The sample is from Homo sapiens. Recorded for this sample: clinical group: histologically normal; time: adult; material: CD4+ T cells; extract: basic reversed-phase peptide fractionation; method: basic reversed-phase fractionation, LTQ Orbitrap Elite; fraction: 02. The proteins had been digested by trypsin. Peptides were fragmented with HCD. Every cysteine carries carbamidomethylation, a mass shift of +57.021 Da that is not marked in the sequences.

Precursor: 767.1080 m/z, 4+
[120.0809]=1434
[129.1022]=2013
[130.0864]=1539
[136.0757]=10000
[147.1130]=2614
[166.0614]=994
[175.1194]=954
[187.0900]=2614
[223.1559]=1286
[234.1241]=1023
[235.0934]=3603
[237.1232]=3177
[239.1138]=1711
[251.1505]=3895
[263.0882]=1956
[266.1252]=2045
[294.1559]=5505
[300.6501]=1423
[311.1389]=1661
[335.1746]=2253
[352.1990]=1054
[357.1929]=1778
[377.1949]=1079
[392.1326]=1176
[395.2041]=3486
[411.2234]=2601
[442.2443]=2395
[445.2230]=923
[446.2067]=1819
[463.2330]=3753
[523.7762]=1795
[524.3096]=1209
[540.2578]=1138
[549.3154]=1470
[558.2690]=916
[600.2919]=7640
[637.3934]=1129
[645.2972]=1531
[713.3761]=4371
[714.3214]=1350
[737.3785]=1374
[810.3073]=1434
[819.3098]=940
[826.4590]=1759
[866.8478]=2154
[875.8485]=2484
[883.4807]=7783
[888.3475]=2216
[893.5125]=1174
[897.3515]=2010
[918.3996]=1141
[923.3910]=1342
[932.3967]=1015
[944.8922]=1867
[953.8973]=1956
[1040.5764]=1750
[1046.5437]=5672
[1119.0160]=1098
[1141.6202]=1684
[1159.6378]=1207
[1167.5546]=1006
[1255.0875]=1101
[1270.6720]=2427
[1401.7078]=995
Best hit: [Carbamyl]-IHTYSSPTFCDHCGSLLYGLIHQGMK
Certainty: 99%
Elemental formula: C134H201N37O40S3
Share of listed intensity explained: 68%
Backbone bonds with an ion: 16 of 25
Protein: Protein kinase C beta type (PRKCB, P05771)
Protein positions: 106-131
Species: Homo sapiens
Neutral mass: 3064.403 Da
Residues whose order the peaks leave open: I1-H2, T8-S15, G24-M25
Fragment ions: 120.0809 = imm(F), 129.1022 = a1, 130.0864 = y1-NH3, 136.0757 = imm(Y), 147.1130 = y1, 223.1559 = int. IH-CO, 239.1138 = int. HT, 251.1505 = int. IH, 266.1252 = int. HQ, 294.1559 = b2, 300.6501 = y5 2+, 335.1746 = y3, 357.1929 = y6 2+, 377.1949 = b3-H2O, 395.2041 = b3, 442.2443 = y8 2+, 445.2230 = y4-H2O, 446.2067 = y4-NH3, 463.2330 = y4, 523.7762 = y9 2+, 540.2578 = b4-H2O, 558.2690 = b4, 600.2919 = y5, 645.2972 = b5, 713.3761 = y6, 714.3214 = b6-H2O, 826.4590 = y7, 883.4807 = y8, 888.3475 = b15-H2O 2+, 897.3515 = b15 2+, 944.8922 = b16-H2O 2+, 953.8973 = b16 2+, 1046.5437 = y9, 1119.0160 = y19 2+, 1159.6378 = y10, 1167.5546 = y20 2+